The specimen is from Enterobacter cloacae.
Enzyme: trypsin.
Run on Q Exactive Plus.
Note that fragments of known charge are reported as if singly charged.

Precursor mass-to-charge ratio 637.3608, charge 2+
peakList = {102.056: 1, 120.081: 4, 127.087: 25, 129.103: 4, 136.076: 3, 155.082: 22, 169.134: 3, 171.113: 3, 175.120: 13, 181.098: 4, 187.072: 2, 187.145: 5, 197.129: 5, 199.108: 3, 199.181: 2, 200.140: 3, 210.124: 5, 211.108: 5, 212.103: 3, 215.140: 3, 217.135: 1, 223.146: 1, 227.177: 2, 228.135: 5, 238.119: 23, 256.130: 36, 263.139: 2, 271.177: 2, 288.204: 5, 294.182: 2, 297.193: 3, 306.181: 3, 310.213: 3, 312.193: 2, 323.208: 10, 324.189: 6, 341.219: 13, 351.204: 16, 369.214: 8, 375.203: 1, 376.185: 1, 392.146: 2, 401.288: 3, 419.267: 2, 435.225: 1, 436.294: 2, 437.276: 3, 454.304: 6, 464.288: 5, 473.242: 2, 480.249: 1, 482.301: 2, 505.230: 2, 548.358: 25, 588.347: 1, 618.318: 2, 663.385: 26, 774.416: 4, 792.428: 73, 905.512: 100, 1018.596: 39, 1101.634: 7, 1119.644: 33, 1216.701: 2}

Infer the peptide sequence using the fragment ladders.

Neutral mass 1272.707 Da (precursor m/z 637.3608, 2+).

y series, C-terminal residue first, counted from water plus a proton (19.018):
y1 175.120: +156.102 = R
y2 288.204: +113.084 = L/I
y3 401.288: +113.084 = L/I
y4 548.358: +147.070 = F
y5 663.385: +115.027 = D
y6 792.428: +129.043 = E
y7 905.512: +113.084 = L/I
y8 1018.596: +113.084 = L/I
y9 1119.644: +101.048 = T
y10 1216.701: +97.057 = P
Subtracting the last y ion from MH+: 57.01 = G

b ladder (N-terminus first), start = proton (1.007):
b2 155.082: +154.075 = a gap that may be G + P (this step gives no order)
b3 256.130: +101.048 = T
b4 369.214: +113.084 = L/I
b5 482.301: +113.087 = L/I

Assigned peptide GPTLLEDFILR, theoretical mass 1272.708 Da. Caveat: nothing in these steps tells L from I.

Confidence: high
What each peak is:
905.512 → y7
792.428 → y6
1018.596 → y8
256.130 → b3
1119.644 → y9
663.385 → y5
127.087 → a2
548.358 → y4
238.119 → b3-18
155.082 → b2
351.204 → b4-18
175.120 → y1
341.219 → a4
369.214 → b4
1101.634 → y9-18
454.304 → a5
288.204 → y2
228.135 → a3
197.129 → internal TL-18
187.145 → internal TL-28
464.288 → b5-18
774.416 → y6-18
120.081 → F immonium
181.098 → internal PT-18
199.108 → internal PT
171.113 → internal PT-28
401.288 → y3
215.140 → internal TL
199.181 → internal LL-28
271.177 → y2-17
312.193 → internal PTL
1216.701 → y10
505.230 → internal LEDF
294.182 → internal PTL-18
227.177 → internal LL
392.146 → internal EDF
482.301 → b5
376.185 → internal DFI
102.056 → E immonium